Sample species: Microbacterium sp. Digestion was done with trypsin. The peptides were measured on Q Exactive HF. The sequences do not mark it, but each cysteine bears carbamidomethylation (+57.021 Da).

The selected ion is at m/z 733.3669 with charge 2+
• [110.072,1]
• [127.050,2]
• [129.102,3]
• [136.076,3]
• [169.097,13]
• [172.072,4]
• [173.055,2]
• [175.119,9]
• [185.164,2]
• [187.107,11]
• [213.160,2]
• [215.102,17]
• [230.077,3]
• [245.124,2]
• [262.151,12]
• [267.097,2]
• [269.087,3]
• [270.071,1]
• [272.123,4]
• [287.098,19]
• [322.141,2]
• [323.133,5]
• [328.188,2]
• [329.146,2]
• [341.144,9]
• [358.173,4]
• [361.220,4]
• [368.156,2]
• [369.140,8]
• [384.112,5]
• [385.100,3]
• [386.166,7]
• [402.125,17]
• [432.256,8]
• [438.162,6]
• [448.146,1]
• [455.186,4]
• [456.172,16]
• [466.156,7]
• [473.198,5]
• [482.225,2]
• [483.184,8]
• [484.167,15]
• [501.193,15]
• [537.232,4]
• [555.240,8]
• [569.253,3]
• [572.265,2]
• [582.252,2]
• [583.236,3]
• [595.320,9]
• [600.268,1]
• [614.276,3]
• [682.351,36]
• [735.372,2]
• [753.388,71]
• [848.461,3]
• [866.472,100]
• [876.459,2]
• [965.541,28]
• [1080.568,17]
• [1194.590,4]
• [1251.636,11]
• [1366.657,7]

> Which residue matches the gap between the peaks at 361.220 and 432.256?
Observed 71.036, residue mass 71.037, matched to alanine (A).

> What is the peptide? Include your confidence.
VDGNDVLASYAVSR, probability 0.99

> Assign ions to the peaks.
ion	m/z
immonium Y	136.08
internal GN	172.07
internal DG	173.06
y1	175.12
internal VL-CO	185.16
a2	187.11
internal VL	213.16
b2	215.10
internal ND	230.08
y2-NH3	245.12
y2	262.15
b3	272.12
internal DGN	287.10
internal ASY	322.14
internal DVL	328.19
internal NDV	329.15
a4	358.17
y3	361.22
b4-H2O	368.16
b4-NH3	369.14
b4	386.17
internal DGND	402.13
y4	432.26
a5	473.20
b5-H2O	483.18
b5-NH3	484.17
b5	501.19
a6	572.27
b6-H2O	582.25
b6-NH3	583.24
y5	595.32
b6	600.27
y6	682.35
y7-H2O	735.37
y7	753.39
y8-H2O	848.46
y8	866.47
y9	965.54
y10	1080.57
y12	1251.64
y13	1366.66